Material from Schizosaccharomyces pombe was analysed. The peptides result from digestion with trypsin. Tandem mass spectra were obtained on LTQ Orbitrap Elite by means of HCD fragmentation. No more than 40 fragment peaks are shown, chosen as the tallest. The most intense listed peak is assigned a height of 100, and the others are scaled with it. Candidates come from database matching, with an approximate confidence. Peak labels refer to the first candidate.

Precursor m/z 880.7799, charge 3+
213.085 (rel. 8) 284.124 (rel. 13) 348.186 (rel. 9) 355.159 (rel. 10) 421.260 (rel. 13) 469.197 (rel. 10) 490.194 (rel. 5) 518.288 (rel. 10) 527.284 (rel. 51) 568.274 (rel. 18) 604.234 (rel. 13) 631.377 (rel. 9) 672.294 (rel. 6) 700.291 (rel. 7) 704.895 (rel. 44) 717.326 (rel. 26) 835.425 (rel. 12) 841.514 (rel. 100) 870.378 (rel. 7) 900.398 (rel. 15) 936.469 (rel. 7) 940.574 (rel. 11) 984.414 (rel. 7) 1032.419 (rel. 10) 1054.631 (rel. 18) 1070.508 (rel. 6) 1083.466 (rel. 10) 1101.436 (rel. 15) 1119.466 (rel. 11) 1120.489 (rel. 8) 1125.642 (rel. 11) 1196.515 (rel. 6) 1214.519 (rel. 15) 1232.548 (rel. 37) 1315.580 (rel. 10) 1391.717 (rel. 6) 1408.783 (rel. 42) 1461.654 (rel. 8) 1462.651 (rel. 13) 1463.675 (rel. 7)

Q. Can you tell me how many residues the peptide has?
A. The peptide is 25 residues long.

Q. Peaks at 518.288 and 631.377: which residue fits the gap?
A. Subtraction gives 113.089, which matches the residue mass of leucine or isoleucine (L/I) (113.084).

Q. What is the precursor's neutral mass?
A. M = (m/z − 1.00728) × 3 = 2639.318 Da.

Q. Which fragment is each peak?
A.
841.514: y8
704.895: y14++
1408.783: y14
1232.548: b11
717.326: b6
1054.631: y10
568.274: internal PDAANV
1101.436: b10-H2O
1214.519: b11-H2O
284.124: internal PDA
604.234: b5
421.260: y8++
940.574: y9
1119.466: b10
1125.642: y11
518.288: y5
1032.419: b9
355.159: internal PDAA
631.377: y6
348.186: y3
213.085: internal PD
700.291: b6-NH3
490.194: b4

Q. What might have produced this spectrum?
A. LC[+57.0215]DTNIGEESLPDAANVPLLGLSNK
Estimated probability: 99%

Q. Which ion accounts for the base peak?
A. What appears at m/z 841.514 is y8, namely the last 8 residues (PLLGLSNK), charge 1+.

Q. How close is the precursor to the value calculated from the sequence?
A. Calc. m/z 880.7777, error +2.5 ppm.

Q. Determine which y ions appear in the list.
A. y3, y5, y6, y8, y9, y10, y11 and y14.